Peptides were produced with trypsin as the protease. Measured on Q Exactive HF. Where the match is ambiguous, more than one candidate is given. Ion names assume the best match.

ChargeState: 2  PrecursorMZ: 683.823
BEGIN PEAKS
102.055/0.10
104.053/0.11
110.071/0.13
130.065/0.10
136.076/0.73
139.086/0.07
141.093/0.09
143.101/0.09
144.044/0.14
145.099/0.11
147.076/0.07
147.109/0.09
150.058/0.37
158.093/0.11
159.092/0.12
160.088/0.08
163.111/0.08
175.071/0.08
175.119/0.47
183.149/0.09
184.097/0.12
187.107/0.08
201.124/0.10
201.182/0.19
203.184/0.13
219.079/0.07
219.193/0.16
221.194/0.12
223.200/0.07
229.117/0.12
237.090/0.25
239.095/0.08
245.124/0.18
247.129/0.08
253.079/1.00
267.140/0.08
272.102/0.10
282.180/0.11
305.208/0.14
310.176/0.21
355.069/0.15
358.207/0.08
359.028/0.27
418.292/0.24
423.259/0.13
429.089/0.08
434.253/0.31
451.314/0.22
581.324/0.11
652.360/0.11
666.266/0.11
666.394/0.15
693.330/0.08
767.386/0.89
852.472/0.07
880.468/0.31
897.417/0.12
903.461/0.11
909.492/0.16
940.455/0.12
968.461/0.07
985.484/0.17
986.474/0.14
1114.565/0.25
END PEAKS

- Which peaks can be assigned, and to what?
  150.058 = y1 +M, 237.090 = y2 +S, 434.253 = b1 +[iTRAQ8plex]-E, 581.324 = b2 +F, 652.360 = b3 +A, 767.386 = b4 +D, 880.468 = b5 +I, 219.079 = y2-H2O, 852.472 = a5, 102.055 = imm(E), 104.053 = imm(M), 136.076 = imm(Y)

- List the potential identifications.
  [iTRAQ8plex]-EFADIYSSM - 0.99

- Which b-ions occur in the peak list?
  b1, b2, b3, b4 and b5.

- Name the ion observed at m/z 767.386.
  It is b4 at m/z 767.386: the first 4 residues (EFAD), charge 1+.

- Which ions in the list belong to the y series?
  y1 and y2.